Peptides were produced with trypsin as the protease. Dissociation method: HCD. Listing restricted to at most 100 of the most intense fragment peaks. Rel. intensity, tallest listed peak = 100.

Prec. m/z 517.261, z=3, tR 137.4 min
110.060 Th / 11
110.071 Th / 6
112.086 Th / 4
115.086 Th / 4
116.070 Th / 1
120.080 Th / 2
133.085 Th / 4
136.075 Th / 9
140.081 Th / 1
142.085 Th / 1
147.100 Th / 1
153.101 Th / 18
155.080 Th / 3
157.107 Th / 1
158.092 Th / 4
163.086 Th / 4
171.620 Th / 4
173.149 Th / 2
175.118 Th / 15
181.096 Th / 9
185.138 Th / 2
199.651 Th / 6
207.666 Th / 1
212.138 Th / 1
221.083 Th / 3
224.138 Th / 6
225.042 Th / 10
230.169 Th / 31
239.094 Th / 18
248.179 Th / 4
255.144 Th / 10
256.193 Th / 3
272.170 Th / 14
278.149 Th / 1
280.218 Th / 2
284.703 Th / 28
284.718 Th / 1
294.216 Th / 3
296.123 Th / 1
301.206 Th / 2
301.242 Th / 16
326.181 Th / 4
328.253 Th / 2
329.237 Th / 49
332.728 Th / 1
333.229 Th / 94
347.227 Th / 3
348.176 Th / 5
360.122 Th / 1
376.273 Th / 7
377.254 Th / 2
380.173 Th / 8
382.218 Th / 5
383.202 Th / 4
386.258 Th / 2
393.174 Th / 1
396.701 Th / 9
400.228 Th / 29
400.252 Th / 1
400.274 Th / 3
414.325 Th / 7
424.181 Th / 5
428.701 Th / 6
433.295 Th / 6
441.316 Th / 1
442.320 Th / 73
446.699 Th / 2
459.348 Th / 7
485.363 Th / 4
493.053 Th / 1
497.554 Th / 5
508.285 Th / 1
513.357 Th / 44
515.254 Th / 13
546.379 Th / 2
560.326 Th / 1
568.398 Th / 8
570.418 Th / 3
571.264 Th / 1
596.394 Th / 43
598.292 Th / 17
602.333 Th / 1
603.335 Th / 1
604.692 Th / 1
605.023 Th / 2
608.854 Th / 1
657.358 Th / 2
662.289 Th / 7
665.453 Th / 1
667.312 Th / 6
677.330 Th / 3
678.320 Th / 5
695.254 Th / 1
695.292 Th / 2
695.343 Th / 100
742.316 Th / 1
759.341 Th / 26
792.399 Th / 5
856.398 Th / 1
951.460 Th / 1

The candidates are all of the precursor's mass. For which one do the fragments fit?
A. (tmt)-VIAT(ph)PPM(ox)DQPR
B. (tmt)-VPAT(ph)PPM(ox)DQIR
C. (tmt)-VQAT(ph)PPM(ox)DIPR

Option: A; peptide: (tmt)-VIAT(ph)PPM(ox)DQPR.

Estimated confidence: 99%
Annotated peaks: imm. R-NH3 = 112.086, y(1)-H2O = 157.107, y(1)-NH3 = 158.092, y(1) = 175.118, tag ion = 230.169, y(2)-NH3 = 255.144, y(2) = 272.170, a(1) = 301.242, b(1) = 329.237, y(6)-CH4SO^2 = 348.176, int PM(ox)D = 360.122, y(6)^2 = 380.173, y(3)-H2O = 382.218, y(3)-NH3 = 383.202, y(7)-CH4SO^2 = 396.701, y(3) = 400.228, a(2) = 414.325, y(7)^2 = 428.701, b(2) = 442.320, a(3) = 485.363, b(3) = 513.357, y(4) = 515.254, b(4)-H3PO4 = 596.394, y(5)-CH4SO = 598.292, y(5) = 662.289, y(6)-CH4SO = 695.343, y(6)-NH3 = 742.316, y(6) = 759.341, y(7)-CH4SO = 792.399, y(7) = 856.398